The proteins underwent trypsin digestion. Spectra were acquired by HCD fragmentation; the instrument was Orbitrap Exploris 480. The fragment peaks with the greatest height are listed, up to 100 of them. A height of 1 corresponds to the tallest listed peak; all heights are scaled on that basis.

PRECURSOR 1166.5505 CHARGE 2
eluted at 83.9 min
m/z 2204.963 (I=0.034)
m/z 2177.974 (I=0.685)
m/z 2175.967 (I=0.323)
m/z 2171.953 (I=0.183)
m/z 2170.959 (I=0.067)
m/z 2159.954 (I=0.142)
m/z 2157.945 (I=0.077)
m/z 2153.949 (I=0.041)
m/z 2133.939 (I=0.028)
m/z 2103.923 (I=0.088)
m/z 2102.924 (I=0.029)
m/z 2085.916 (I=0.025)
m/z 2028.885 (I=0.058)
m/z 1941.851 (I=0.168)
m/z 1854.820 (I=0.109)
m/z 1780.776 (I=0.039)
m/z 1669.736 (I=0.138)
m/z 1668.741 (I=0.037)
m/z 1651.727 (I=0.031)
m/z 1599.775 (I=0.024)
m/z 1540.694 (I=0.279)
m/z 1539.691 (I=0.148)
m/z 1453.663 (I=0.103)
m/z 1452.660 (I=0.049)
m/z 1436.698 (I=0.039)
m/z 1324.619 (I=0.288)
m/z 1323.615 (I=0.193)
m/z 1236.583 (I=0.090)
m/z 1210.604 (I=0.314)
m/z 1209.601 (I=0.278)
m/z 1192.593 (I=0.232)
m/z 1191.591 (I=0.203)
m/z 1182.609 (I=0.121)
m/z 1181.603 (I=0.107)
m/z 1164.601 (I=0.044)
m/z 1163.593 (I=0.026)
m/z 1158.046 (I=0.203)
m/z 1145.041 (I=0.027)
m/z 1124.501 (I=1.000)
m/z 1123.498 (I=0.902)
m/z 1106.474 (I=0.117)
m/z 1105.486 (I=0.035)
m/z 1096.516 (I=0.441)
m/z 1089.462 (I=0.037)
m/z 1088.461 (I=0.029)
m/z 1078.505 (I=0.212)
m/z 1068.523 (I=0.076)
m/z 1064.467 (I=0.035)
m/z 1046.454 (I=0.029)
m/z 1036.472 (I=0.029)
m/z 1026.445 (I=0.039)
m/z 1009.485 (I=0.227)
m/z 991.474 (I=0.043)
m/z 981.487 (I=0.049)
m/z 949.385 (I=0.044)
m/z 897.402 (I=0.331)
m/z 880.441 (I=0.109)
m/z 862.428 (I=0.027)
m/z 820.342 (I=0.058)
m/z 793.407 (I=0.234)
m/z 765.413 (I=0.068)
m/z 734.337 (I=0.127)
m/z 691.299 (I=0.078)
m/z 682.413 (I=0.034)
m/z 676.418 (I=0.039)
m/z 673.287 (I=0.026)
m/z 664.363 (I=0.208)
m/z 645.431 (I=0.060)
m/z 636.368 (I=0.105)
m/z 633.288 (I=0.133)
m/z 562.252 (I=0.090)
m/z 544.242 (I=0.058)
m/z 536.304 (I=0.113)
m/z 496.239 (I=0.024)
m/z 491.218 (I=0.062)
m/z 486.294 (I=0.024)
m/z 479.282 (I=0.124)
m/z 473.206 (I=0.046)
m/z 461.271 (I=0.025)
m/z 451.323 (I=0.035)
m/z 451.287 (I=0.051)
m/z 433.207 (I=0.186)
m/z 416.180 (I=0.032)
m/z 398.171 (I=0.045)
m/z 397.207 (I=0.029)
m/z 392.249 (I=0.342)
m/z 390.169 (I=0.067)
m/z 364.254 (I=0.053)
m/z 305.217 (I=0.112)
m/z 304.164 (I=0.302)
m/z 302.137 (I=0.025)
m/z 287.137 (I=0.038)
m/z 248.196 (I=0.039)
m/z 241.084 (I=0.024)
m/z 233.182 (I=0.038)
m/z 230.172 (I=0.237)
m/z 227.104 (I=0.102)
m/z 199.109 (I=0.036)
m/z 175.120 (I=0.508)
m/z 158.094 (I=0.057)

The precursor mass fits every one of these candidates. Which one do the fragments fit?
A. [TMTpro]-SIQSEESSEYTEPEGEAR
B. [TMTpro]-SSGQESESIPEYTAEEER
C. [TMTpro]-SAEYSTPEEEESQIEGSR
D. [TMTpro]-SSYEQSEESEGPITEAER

Answer: B

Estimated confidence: 0.99
Ion assignments:
1124.501  y9 isotope
1123.498  y9
175.120  y1
1096.516  b8
392.249  b1
897.402  y7
1210.604  b9 isotope
304.164  y2
1324.619  y11 isotope
1209.601  b9
793.407  b5
1192.593  b9-H2O isotope
1009.485  b7
1078.505  b8-H2O
664.363  b4
1158.046  parent-NH3²⁺
1191.591  b9-H2O
1323.615  y11
433.207  y3
1539.691  y13
633.288  y5
734.337  y6
479.282  b2
1182.609  a9 isotope
1106.474  y9-NH3
536.304  b3
305.217  intact tag
880.441  b6
1181.603  a9
636.368  a4
227.104  PE internal
1236.583  y10
562.252  y4
691.299  PEYTAE internal
1068.523  a8
765.413  a5
390.169  PEY internal
491.218  PEYT internal
544.242  y4-H2O
158.094  y1-NH3
364.254  a1
451.287  a2
981.487  a7
1452.660  y12
991.474  b7-H2O
1026.445  y8
287.137  y2-NH3
1668.741  y14
199.109  PE-CO internal
1105.486  y9-H2O
416.180  y3-NH3
862.428  b6-H2O
461.271  b2-H2O
302.137  TAE internal